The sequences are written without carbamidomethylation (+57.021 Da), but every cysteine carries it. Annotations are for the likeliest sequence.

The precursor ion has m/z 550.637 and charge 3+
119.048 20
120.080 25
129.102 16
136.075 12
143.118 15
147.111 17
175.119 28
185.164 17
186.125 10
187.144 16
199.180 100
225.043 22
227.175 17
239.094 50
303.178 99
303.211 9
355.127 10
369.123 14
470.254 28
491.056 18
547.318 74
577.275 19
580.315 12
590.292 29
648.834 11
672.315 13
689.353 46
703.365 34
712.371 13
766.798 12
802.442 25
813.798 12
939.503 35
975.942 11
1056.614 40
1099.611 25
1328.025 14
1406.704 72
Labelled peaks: y1 at 175.119, y2 at 303.178, y5 at 590.292, y6 at 689.353, y7 at 802.442, y8 at 939.503, y12++ at 712.371, b2 at 227.175, b4 at 470.254, y12-NH3 at 1406.704, y12-H2O++ at 703.365, b5-H2O at 580.315, a2 at 199.180
Peptide call: LIQDQLHLVTADQR - 0.99
PTMs: none; Chemical formula: C71H120N22O23; Calculated monoisotopic mass: 1648.8897 Da; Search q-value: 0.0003; Protein: Alpha-L-fucosidase (BKM63_19745, A0A1J7BNA0); Location: 648-661; Residues whose order the peaks leave open: Q3-D4, Q5-L6, T10-D12

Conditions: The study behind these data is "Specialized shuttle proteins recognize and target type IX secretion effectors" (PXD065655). Organism(s): Flavobacterium johnsoniae. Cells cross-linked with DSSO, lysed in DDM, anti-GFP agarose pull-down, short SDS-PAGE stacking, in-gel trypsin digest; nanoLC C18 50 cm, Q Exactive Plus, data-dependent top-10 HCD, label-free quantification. Sample conditions: strain: CJ1827 (streptomycin-resistant derivative of ATCC 17061); material: cell lysate; medium: Casitone Yeast Extract (CYE); extract: anti-GFP co-immunoprecipitation after DSSO cross-linking. Digest: trypsin. Instrument used: Q Exactive Plus. Multiply charged fragments may be listed at their singly charged m/z, since the data were charge-deconvoluted.